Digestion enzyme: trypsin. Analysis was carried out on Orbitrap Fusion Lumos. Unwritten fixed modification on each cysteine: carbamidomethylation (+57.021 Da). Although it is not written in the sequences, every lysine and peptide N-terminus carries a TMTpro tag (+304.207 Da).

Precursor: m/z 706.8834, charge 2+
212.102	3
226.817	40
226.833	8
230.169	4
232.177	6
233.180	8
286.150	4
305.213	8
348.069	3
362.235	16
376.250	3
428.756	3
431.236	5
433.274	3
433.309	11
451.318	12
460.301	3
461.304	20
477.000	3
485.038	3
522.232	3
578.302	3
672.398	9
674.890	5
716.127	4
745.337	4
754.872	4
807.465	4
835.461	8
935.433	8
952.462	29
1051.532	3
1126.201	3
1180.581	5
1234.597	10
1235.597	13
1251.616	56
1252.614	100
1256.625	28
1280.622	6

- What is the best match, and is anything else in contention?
    GVPNYFGAQR (confidence 0.99)

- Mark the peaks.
  286.150 is y2-17; 305.213 is whole tag; 362.235 is b1; 431.236 is y4; 433.309 is a2; 461.304 is b2; 522.232 is int PNYF; 578.302 is y5; 672.398 is b4; 807.465 is a5; 835.461 is b5; 935.433 is y8-17; 952.462 is y8; 1051.532 is y9

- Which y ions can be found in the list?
  y4, y5, y8 and y9.

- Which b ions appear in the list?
  b1, b2, b4 and b5.